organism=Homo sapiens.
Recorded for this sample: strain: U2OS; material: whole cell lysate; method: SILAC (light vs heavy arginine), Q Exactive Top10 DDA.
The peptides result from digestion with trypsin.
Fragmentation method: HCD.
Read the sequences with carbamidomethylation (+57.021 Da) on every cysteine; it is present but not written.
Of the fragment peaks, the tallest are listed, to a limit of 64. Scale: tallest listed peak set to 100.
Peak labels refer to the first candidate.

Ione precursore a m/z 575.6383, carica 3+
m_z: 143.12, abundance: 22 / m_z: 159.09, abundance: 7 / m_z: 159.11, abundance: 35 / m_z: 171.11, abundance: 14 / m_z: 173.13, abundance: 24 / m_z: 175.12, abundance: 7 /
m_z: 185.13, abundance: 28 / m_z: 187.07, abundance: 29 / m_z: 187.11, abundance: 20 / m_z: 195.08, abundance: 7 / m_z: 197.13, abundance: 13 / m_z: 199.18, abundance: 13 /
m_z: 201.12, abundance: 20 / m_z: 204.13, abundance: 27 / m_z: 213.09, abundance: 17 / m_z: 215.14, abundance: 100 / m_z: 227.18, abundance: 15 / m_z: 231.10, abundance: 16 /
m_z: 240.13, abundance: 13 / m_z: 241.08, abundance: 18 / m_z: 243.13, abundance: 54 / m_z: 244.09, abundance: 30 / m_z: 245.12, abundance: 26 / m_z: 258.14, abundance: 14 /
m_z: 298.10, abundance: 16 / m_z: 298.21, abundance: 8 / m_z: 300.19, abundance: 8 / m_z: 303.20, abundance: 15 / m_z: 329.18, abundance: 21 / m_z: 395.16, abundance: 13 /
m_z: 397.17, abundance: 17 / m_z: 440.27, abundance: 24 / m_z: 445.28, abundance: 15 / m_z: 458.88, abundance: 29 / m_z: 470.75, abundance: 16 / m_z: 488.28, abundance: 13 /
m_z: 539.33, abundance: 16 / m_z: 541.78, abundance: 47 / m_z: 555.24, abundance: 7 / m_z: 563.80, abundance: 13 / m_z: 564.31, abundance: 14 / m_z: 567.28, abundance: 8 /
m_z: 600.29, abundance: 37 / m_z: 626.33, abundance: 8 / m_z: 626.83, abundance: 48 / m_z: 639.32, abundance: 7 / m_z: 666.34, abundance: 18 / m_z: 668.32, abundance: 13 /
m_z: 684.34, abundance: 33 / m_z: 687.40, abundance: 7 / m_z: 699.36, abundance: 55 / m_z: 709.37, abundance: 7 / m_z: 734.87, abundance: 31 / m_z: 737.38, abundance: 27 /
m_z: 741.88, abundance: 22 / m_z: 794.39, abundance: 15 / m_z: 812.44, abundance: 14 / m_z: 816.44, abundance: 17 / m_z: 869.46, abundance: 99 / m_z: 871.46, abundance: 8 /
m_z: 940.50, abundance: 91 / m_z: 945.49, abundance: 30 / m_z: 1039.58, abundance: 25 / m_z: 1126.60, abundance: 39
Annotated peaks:
204.13,y2 +GK
303.20,y3 +V
440.27,y4 +H
600.29,y5 +C
699.36,y6 +V
812.44,y7 +I
869.46,y8 +G
940.50,y9 +A
470.75,y9++
1039.58,y10 +V
1126.60,y11 +S
563.80,y11++
741.88,y15++
243.13,b2 +LQ[Deamidated]
187.11,y2-NH3
668.32,b7-H2O
215.14,a2
143.12,internal GL-CO
171.11,internal GL
173.13,internal LS-CO
187.07,internal Q[Deamidated]G
201.12,internal LS
240.13,internal GLS-H2O
244.09,internal GEG
258.14,internal GLS
298.10,internal CH
300.19,internal LSV
397.17,internal VCH
Best hit: LQ[Deamidated]GEGLSVAGIVCHVGK, 0.99
PTMs: deamidation on Q2
Theoretical neutral mass: 1723.8927 Da
Precursor error: +0.2 ppm
Intensity explained: 57%
Protein's organism: Homo sapiens
Observed mass: 1723.893 Da
Order taken from the database: L1-Q2, G3-L6, G16-K17